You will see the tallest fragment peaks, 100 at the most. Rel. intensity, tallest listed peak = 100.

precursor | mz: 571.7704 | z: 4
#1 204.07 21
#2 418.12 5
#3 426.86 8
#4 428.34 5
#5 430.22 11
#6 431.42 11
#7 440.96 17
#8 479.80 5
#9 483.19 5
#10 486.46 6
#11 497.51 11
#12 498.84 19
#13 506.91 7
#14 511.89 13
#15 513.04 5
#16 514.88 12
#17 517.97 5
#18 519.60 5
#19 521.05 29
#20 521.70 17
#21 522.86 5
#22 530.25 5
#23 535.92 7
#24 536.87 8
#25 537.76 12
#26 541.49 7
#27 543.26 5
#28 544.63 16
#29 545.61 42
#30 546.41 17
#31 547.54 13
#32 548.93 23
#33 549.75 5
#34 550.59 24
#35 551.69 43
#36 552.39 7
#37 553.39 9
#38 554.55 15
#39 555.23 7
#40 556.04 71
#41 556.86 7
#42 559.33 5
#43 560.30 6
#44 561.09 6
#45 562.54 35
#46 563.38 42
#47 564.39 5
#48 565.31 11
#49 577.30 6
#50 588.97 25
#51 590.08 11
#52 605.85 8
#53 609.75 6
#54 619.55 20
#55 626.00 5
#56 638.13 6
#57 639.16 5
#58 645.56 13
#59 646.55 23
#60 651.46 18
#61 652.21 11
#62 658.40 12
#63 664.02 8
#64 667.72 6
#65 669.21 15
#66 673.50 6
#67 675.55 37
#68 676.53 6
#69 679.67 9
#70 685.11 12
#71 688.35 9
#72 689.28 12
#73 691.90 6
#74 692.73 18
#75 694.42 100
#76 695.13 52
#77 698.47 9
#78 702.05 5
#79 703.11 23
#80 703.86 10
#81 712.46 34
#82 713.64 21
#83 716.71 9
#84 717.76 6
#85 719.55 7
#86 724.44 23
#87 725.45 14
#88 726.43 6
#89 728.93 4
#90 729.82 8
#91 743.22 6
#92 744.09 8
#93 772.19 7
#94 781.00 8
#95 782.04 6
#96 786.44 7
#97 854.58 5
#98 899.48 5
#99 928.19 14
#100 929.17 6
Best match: M(ox)NAHTATHLDAPFHFFPEGK 0.98
Elemental formula: C104H146N28O29S; Cleavages seen: 9 of 19; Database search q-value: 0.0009; Source protein: Cyclase family protein (B2M23_14780, A0AAC9QVV9); Residues: 48-67; Measured neutral mass: 2283.052 Da; Stretches of unproven order: M1-T7, A11-F13, P17-E18, G19-K20
Ion assignments:
* 712.46 = b13^2
* 588.97 = y10^2
* 724.44 = y6
* 646.55 = y11^2
* 703.11 = y12^2
* 204.07 = y2
* 651.46 = b17^3 or y17^3
* 440.96 = b8^2
* 725.45 = y6 iso1
* 928.19 = b16^2
* 431.42 = y7^2 or y11^3
* 497.51 = b9^2
* 430.22 = y4
* 781.00 = b14^2
* 743.22 = b7
* 577.30 = y5
* 854.58 = b15^2
* 559.33 = y5-18

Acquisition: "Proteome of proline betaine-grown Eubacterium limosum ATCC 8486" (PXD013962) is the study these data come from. Material from Eubacterium limosum was analysed. The sample: strain: ATCC 8486; material: cells; medium: defined medium with 50 mM proline betaine; treatment: growth substrate proline betaine. The proteins were cleaved with trypsin. MS used: Orbitrap Fusion. The fragment scans are low resolution (about ±0.5 m/z).